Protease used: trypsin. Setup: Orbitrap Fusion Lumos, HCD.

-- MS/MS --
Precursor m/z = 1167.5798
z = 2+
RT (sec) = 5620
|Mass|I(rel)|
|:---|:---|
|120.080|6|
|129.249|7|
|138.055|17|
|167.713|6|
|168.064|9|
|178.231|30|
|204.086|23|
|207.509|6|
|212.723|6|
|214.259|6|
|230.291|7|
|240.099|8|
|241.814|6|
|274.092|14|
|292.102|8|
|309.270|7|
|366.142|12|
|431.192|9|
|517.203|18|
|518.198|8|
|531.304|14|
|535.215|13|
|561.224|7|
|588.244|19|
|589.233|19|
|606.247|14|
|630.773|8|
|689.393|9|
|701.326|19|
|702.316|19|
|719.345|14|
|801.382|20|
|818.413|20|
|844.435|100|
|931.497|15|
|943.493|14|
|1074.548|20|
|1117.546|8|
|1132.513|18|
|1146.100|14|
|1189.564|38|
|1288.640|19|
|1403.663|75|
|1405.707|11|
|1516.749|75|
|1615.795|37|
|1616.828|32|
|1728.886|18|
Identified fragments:
  531.304 y4
  844.435 y7
  943.493 y8
  1074.548 y9
  1189.564 y10
  1288.640 y11
  1403.663 y12
  1516.749 y13
  1615.795 y14
  1728.886 y15
  535.215 b5
  606.247 b6
  719.345 b7
  818.413 b8
  931.497 b9
  240.099 b3-18
  517.203 b5-18
  518.198 b5-17
  588.244 b6-18
  589.233 b6-17
  701.326 b7-18
  702.316 b7-17
  801.382 b8-17
Call: EGANYALVIDVDMVPSEGLWR (confidence 99%)
Modifications: none; Chemical formula: C104H160N26O33S; Precursor error: +3.8 ppm; Share of listed intensity explained: 68%; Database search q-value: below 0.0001; Precursor neutral mass: 2333.145 Da